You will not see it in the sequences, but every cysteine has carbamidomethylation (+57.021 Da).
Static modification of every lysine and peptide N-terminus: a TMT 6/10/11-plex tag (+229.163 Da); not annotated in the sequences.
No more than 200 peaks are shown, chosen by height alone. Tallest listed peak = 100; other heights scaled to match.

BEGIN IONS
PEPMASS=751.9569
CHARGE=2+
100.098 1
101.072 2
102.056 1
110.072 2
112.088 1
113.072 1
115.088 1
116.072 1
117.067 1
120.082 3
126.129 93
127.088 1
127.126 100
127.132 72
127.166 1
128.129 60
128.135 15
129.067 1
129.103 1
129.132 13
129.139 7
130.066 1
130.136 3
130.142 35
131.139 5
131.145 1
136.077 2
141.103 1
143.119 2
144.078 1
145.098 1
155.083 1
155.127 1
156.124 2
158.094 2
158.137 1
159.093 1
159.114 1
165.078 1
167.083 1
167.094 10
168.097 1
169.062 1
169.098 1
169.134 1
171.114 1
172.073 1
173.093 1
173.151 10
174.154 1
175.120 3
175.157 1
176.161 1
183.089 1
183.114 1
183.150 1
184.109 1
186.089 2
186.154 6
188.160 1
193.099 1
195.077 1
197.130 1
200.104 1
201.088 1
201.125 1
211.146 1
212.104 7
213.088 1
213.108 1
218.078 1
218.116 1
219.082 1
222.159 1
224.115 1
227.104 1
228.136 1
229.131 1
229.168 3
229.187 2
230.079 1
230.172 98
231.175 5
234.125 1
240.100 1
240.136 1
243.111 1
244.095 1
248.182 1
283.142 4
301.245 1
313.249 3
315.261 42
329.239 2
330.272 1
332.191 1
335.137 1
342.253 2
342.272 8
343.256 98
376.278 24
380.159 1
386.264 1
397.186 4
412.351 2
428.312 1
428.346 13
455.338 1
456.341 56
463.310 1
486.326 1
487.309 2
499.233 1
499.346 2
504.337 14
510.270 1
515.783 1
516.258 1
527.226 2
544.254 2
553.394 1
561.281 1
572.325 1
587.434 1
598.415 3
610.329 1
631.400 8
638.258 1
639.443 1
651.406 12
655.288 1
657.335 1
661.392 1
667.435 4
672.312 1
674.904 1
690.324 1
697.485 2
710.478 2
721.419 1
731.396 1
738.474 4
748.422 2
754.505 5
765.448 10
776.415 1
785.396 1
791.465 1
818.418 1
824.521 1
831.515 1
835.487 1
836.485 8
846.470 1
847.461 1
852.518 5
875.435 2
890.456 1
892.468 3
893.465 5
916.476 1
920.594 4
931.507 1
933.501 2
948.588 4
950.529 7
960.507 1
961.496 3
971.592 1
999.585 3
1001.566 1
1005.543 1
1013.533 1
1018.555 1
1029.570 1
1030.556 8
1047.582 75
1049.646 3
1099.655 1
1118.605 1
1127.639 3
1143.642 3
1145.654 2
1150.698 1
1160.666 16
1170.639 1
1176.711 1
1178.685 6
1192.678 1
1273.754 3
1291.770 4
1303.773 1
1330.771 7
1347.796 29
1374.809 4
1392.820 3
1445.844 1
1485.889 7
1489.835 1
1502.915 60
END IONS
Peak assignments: 376.278: y1; 504.337: y2; 651.406: y3; 765.448: y4; 836.485: y5; 950.529: y6; 1047.582: y7; 1160.666: y8; 343.256: b1; 456.341: b2; 553.394: b3; 667.435: b4; 738.474: b5; 852.518: b6; 999.585: b7; 1127.639: b8; 486.326: y2-H2O; 487.309: y2-NH3; 748.422: y4-NH3; 933.501: y6-NH3; 1030.556: y7-NH3; 515.783: y7-NH3++; 1143.642: y8-NH3; 572.325: y8-NH3++; 835.487: b6-NH3; 315.261: a1; 428.346: a2; 639.443: a4; 710.478: a5; 824.521: a6; 971.592: a7; 1099.655: a8; 1502.915: p; 158.094: int(NA-CO); 183.150: int(IP-CO); 184.109: int(PN-CO); 186.089: int(NA); 211.146: int(IP); 212.104: int(PN); 283.142: int(PNA); 397.186: int(PNAN); 544.254: int(PNANF); 672.312: int(PNANFQ); 101.072: imm(Q); 120.082: imm(F); 230.172: whole tag; 126.129: reporter; 127.126: reporter; 127.132: reporter; 128.129: reporter; 128.135: reporter; 129.132: reporter; 129.139: reporter; 130.136: reporter; 130.142: reporter; 131.139: reporter; 131.145: reporter; 213.108: int(PN) isotope; 231.175: whole tag isotope
Ranked matches:
- IIPNANFQK (confidence 50%)
- ILPNANFQK (confidence 50%)
I/L variants: identical fragment masses.
Precursor neutral mass: 1501.899 Da

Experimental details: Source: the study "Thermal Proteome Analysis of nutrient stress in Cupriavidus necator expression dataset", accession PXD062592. Sample source (organism): Cupriavidus necator H16. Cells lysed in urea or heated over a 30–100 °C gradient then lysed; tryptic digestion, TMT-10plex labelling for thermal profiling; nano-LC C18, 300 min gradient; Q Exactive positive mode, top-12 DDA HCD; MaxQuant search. Sample details: strain: H16; material: cells. The proteins were cleaved with trypsin. Instrument = Q Exactive. The peak lists were processed by MaxQuant, which moves fragments of known charge to their 1+ m/z.